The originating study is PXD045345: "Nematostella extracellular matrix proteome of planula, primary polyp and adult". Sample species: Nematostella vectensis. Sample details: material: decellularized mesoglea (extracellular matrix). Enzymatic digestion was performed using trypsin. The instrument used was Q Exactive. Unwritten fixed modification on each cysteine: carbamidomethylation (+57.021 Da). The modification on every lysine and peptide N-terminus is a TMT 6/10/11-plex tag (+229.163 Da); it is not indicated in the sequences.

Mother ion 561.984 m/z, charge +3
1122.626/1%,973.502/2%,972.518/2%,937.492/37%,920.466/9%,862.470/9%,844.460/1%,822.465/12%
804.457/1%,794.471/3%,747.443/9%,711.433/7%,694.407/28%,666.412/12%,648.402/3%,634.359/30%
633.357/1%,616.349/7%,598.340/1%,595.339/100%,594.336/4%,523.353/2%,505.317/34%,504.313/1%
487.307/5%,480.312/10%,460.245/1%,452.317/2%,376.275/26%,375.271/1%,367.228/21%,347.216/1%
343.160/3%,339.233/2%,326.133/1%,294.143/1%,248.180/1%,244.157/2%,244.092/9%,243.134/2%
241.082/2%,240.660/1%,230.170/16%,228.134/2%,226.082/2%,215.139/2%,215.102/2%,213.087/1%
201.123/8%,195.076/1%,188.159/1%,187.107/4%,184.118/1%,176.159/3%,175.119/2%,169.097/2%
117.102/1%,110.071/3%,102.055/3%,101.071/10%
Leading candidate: HIDVQDLEEK
Chance of being right: 99%
PTMs: only the fixed ones; Formula: C68[13C]8H124N16[15N]2O24; Intensity explained: 89%; Backbone bonds with an ion: 9 of 9; Organism: Nematostella vectensis; Precursor neutral mass: 1682.930 Da; Residues the ladder does not order: none
Assigned peaks: 101.071 [imm(Q)], 102.055 [imm(E)], 110.071 [imm(H)], 184.118 [b1^2+], 187.107 [int(DV-CO)], 215.102 [int(DV)], 215.139 [int(LE-CO)], 228.134 [int(VQ)], 230.170 [cleaved tag], 240.660 [b2^2+], 243.134 [int(LE)], 244.092 [int(QD)], 244.157 [y2-H2O^2+], 339.233 [a1], 343.160 [int(DVQ)], 367.228 [b1], 376.275 [y1], 452.317 [a2], 460.245 [b6-H2O^2+], 480.312 [b2], 487.307 [y2-H2O], 505.317 [y2], 595.339 [b3], 616.349 [y3-H2O], 634.359 [y3], 666.412 [a4], 694.407 [b4], 747.443 [y4], 794.471 [a5], 804.457 [b5-H2O], 822.465 [b5], 844.460 [y5-H2O], 862.470 [y5], 920.466 [b6-NH3], 937.492 [b6], 972.518 [y6-H2O], 973.502 [y6-NH3]